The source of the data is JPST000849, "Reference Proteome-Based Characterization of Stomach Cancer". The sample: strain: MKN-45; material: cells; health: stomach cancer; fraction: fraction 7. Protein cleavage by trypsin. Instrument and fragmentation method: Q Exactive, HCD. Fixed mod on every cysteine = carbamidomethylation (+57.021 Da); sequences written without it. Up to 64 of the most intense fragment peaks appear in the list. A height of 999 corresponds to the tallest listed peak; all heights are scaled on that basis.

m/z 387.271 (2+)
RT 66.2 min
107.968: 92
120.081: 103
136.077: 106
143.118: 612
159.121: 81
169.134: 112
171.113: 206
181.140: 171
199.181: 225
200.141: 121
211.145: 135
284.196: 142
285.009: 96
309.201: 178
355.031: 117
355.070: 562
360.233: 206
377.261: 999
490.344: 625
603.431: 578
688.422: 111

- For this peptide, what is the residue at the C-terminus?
  Arginine, written R.

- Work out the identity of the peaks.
  y1 +R(+6) (181.140), y3 +PV (377.261), y4 +L (490.344), y5 +I (603.431), b2 +GL (171.113), b3 +I (284.196), y3-NH3 (360.233), a2 (143.118), LP internal (211.145)

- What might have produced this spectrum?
  GLILPVR(+6)
Est. probability: 0.98

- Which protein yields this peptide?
  Testis-expressed protein 10 (TEX10, Q9NXF1), residues 514 to 520.

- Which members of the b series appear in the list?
  b2 and b3.

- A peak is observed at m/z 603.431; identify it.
  m/z 603.431 is identified as y5, representing the last 5 residues (ILPVR), charge 1+.

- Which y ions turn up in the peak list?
  y1, y3, y4 and y5.